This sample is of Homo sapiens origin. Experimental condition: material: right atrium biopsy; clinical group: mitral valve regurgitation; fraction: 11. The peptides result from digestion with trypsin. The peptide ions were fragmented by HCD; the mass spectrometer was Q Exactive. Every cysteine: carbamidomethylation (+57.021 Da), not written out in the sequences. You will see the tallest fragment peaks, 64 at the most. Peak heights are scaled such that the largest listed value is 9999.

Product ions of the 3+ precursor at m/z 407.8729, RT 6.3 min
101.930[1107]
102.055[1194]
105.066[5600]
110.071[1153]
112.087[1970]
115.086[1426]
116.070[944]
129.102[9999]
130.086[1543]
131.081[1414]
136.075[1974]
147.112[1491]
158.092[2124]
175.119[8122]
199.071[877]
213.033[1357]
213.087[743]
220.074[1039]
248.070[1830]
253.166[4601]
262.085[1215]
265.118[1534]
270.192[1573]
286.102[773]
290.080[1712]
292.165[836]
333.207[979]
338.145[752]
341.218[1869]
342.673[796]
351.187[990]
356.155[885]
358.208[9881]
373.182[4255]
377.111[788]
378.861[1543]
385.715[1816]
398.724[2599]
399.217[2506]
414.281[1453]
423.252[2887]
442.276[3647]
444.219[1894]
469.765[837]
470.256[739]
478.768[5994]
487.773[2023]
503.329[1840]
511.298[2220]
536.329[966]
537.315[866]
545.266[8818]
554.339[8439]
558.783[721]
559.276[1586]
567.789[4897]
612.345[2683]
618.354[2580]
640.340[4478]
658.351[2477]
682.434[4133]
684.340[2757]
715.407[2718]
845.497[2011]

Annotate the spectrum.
[(102.06, "immonium E"), (112.09, "immonium R-NH3"), (129.10, "y_1-H2O"), (130.09, "y_1-NH3"), (136.08, "immonium Y"), (147.11, "y_1"), (220.07, "a_2"), (248.07, "b_2"), (333.21, "y_6-NH3++"), (341.22, "y_3"), (377.11, "b_3"), (378.86, "y_9+++"), (423.25, "y_7++"), (478.77, "y_8-H2O++"), (487.77, "y_8++"), (537.32, "y_5-NH3"), (554.34, "y_5"), (558.78, "y_9-H2O++"), (559.28, "y_9-NH3++"), (567.79, "y_9++"), (682.43, "y_6"), (845.50, "y_7")]

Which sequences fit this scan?
SCEYKGRPPK
Estimated confidence: confident
Alternatives: none